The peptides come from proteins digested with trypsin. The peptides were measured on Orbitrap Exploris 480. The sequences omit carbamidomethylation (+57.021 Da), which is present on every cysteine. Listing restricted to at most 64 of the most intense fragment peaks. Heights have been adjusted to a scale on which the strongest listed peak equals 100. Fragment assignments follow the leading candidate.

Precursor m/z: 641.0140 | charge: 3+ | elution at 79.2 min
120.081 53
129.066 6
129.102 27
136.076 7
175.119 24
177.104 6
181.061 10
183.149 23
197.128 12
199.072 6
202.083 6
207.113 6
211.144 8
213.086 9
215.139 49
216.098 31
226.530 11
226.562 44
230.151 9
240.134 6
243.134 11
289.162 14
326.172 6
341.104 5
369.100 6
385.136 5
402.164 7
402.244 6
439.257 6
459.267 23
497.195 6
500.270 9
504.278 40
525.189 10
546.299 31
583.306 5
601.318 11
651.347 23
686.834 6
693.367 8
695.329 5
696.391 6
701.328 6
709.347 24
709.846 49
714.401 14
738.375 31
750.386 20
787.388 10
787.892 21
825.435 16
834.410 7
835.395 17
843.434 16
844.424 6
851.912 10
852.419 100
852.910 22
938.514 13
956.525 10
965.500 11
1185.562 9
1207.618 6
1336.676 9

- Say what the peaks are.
  y1: 175.12
y4: 504.28
y5: 651.35
y5++: 326.17
y6: 738.38
y7: 852.42
y8: 965.50
y10: 1207.62
y11: 1336.68
b2: 243.13
b6: 714.40
b7: 843.43
b8: 956.53
y7-H2O: 834.41
y7-NH3: 835.40
b4-H2O: 439.26
b6-H2O: 696.39
b7-H2O: 825.44
b8-H2O: 938.51
a2: 215.14
int NS: 202.08
int TK: 230.15
int KEEL: 500.27
F immonium: 120.08

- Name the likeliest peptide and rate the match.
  {"EILTKEELINSFSLER": 0.99}